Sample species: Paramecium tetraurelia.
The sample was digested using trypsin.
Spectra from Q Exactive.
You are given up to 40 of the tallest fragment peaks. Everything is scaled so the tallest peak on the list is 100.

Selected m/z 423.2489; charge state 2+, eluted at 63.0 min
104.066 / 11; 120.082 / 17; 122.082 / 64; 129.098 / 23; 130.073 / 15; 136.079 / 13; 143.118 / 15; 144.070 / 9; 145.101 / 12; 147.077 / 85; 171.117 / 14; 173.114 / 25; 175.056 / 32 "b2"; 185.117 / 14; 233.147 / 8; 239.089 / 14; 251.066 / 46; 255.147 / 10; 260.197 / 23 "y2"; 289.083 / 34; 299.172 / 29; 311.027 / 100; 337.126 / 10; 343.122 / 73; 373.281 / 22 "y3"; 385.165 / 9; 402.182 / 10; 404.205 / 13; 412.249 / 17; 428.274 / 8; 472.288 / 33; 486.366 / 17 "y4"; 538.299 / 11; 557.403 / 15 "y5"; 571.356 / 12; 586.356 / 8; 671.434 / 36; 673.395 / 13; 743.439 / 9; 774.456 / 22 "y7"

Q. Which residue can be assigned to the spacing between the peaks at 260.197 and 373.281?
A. Difference 113.084, in line with leucine or isoleucine (L/I) (residue mass 113.084).

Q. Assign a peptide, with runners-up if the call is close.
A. ACNALLLK (99%)

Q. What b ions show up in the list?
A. b2.

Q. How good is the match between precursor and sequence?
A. The expected m/z is 423.2493, making the error -1.0 ppm.